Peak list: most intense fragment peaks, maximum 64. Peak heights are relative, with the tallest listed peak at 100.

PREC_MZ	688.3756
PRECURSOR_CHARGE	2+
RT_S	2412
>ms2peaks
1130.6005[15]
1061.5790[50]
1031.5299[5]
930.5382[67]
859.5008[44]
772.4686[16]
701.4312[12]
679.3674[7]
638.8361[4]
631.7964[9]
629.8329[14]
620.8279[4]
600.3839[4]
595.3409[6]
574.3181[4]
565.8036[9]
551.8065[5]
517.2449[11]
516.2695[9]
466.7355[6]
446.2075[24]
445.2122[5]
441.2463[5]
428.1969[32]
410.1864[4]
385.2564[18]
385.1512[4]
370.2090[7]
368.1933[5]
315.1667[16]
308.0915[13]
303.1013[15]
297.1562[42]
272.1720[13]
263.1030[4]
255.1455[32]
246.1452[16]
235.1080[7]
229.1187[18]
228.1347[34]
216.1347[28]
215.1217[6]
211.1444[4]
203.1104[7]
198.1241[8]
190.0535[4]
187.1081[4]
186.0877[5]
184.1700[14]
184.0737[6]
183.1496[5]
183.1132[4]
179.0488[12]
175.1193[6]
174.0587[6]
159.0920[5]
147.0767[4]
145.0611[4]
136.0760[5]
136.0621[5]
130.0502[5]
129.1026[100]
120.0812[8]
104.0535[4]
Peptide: (+42.01)-GSKMASATRVVQV
Confidence: very high
Chemical formula: C57H102N18O19S
Monoisotopic mass: 1374.7289 Da
Precursor error: +5.6 ppm
Intensity explained: 57%
Bonds covered: 11 of 12
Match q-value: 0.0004
Order not shown by the fragments: G1-S2
Labelled peaks: 104.05 (Imm-M), 198.12 (internal-SK-H2O), 216.13 (internal-SK), 228.13 (y2-H2O), 229.12 (y2-NH3), 246.15 (y2), 297.16 (b3-H2O), 315.17 (b3), 428.20 (b4-H2O), 446.21 (b4), 466.74 (b9^2), 516.27 (b10^2), 517.24 (b5), 565.80 (b11^2), 595.34 (y11^2), 600.38 (y5), 620.83 (b12-H2O^2), 629.83 (b12^2), 679.37 (p-H2O^2), 701.43 (y6), 772.47 (y7), 859.50 (y8), 930.54 (y9), 1031.53 (b10), 1061.58 (y10), 1130.60 (b11)

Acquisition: The sample derives from Mus musculus. The peptides were analyzed without enzymatic digestion. Precursor fragmentation: HCD.